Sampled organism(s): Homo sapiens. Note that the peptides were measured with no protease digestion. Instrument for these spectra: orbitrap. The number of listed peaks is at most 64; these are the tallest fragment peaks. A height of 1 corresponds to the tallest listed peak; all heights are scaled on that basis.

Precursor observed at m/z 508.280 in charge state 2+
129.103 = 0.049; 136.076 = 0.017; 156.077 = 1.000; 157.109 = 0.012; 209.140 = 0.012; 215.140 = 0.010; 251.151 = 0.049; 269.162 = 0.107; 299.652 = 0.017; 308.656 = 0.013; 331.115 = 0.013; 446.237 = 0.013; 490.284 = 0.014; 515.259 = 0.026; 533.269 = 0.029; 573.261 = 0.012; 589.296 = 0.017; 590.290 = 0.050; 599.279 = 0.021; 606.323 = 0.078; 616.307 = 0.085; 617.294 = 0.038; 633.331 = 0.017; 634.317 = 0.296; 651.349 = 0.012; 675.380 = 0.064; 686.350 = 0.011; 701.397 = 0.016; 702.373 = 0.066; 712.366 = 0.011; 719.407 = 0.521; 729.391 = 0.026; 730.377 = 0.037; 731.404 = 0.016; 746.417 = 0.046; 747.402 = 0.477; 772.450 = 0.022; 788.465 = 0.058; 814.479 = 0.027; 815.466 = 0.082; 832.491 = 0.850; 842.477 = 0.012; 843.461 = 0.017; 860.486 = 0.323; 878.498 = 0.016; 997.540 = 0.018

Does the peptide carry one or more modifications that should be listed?
Modifications to report: none.

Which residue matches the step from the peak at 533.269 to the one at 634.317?
Taking the difference yields 101.048, in agreement with threonine (T), residue mass 101.048.

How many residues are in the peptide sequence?
Length: 9 residues.

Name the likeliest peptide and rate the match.
RTSTSTLLH (99%)

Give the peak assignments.
156.08 y1; 832.49 a8; 719.41 a7; 747.40 b7; 860.49 b8; 634.32 b6; 269.16 y2; 616.31 b6-18; 606.32 a6; 251.15 y2-18; 617.29 b6-17; 730.38 b7-17; 533.27 b5; 729.39 b7-18; 515.26 b5-18; 843.46 b8-17; 446.24 b4; 308.66 b6-18^2; 842.48 b8-18; 215.14 TL internal

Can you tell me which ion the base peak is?
The identity of the m/z 156.077 peak is y1: the last residue (H), charge 1+.

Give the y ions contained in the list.
y1 and y2.

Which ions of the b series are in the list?
b4, b5, b6, b7 and b8.